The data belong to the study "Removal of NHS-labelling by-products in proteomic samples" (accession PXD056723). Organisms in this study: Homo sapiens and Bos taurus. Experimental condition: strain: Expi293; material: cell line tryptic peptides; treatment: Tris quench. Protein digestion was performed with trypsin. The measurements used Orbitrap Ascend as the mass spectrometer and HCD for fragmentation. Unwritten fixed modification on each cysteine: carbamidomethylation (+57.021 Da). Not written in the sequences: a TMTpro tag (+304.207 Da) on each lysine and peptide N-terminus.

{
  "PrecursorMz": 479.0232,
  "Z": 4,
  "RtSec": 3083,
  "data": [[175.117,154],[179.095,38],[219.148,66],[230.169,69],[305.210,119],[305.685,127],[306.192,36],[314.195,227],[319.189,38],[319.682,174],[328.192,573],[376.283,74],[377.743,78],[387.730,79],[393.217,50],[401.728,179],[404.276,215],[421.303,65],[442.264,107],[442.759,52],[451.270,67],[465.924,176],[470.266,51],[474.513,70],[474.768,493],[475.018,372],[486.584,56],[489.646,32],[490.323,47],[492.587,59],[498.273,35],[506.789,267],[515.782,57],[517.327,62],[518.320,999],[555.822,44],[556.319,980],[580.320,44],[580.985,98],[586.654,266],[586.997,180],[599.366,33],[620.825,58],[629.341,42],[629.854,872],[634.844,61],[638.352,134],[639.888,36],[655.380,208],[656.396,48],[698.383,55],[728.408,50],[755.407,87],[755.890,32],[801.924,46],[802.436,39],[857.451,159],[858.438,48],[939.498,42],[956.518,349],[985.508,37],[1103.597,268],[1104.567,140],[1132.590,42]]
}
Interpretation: VNHFVEEFKR
Chance of being right: 0.99
Modified residues: only the fixed ones; Bonds covered: 8 of 9; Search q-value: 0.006
Peak labels: 175.117 -> y1; 377.743 -> y3++; 442.264 -> y4++; 506.789 -> y5++; 556.319 -> y6++; 629.854 -> y7++; 698.383 -> y8++; 465.924 -> y8+++; 755.407 -> y9++; 404.276 -> b1; 518.320 -> b2; 655.380 -> b3; 328.192 -> b3++; 802.436 -> b4; 401.728 -> b4++; 515.782 -> b6++; 580.320 -> b9+++; 498.273 -> y5-NH3++; 638.352 -> b3-NH3; 319.189 -> b3-H2O++; 319.682 -> b3-NH3++; 393.217 -> b4-NH3++; 376.283 -> a1; 490.323 -> a2; 474.513 -> parent-H2O++++; 474.768 -> parent-NH3++++; 305.210 -> tag ion; 475.018 -> parent-NH3++++ 13C